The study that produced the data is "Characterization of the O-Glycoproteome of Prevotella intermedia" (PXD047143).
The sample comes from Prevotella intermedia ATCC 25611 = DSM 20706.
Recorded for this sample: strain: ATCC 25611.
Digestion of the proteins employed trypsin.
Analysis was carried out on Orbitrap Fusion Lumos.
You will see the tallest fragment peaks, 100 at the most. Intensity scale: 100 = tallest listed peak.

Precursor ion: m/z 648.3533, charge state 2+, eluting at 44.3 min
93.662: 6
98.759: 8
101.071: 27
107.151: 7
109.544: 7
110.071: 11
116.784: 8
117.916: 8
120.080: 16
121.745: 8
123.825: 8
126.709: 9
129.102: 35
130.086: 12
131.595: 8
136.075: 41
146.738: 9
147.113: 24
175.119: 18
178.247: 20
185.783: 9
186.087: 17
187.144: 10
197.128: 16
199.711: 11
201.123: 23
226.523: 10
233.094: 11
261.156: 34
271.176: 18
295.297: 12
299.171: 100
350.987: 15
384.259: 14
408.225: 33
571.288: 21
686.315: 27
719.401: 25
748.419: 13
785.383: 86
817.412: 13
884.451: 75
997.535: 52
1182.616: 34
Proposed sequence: IGQLVVDYFNK - high, 99%
Chemical formula: C61H94N14O17
Calculated mass: 1294.6921 Da
Error: -0.1 ppm
Intensity explained: 67%
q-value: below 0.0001
Measured neutral mass: 1294.692 Da
Fragment assignments: imm Q = 101.071, imm F = 120.080, y1-H2O = 129.102, y1-NH3 = 130.086, imm Y = 136.075, y1 = 147.113, int GQ = 186.087, y2 = 261.156, a3 = 271.176, b3 = 299.171, y3 = 408.225, y4 = 571.288, y5 = 686.315, y6 = 785.383, y7 = 884.451, y8 = 997.535, y10 = 1182.616